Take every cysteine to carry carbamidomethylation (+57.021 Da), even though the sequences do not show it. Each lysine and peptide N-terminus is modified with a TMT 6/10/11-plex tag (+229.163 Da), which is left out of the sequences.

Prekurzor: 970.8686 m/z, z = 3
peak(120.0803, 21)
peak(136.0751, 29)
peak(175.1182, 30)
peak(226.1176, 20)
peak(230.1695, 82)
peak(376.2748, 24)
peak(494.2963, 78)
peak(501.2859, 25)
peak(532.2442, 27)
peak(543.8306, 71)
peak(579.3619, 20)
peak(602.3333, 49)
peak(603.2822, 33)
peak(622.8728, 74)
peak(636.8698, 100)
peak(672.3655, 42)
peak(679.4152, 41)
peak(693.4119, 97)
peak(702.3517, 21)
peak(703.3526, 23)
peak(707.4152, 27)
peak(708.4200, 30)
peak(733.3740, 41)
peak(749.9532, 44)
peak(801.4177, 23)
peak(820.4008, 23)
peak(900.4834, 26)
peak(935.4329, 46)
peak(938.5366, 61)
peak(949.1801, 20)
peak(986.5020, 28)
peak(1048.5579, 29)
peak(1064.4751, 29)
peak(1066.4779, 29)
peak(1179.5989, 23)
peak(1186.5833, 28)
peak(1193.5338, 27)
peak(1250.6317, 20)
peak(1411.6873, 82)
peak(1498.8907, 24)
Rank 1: LGDKDVWILPQAEWQPGETLR selected as M+1 [strong]
Modifications: only the fixed ones
Elemental formula: C128[13C]8H211N31[15N]2O37
Theoretical neutral mass: 2908.5853 Da
Peak assignments: 636.8698 [b7(2+)]; 693.4119 [b8(2+)]; 230.1695 [whole tag]; 1411.6873 [y12]; 494.2963 [b5(2+)]; 543.8306 [b6(2+)]; 749.9532 [b9(2+)]; 672.3655 [y6]; 175.1182 [y1]; 986.5020 [y8]; 1186.5833 [y10]; 1498.8907 [b9]

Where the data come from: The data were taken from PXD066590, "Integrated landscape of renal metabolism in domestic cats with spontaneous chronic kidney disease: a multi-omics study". The sample originates from Felis catus. Conditions of this sample: material: kidney cortex. Protease for the digest: trypsin. Spectra were acquired on Orbitrap Fusion Lumos.